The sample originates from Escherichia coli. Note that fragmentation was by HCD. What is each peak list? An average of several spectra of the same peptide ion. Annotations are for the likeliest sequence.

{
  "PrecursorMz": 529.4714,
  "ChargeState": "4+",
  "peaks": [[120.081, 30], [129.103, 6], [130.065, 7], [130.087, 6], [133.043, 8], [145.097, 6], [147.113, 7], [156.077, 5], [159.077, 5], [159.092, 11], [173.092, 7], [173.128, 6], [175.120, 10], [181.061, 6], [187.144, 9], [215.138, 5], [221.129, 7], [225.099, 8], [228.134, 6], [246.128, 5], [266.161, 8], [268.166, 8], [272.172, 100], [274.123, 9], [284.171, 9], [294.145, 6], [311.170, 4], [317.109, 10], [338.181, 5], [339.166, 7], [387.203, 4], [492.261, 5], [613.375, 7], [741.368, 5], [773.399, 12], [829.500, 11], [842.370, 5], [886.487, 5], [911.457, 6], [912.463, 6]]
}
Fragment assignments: [(147.113, "y1 +K"), (284.171, "y2 +H"), (842.370, "y7"), (129.103, "y1-18"), (130.087, "y1-17"), (266.161, "y2-18"), (225.099, "b2-18"), (338.181, "b3-18"), (339.166, "b3-17"), (120.081, "immonium F"), (159.092, "immonium W")]
Match: QNLAT[Phospho]FCQTWDDDNVHK
P(correct): 50%
Close rivals: QNLATFCQT[Phospho]WDDDNVHK (10%)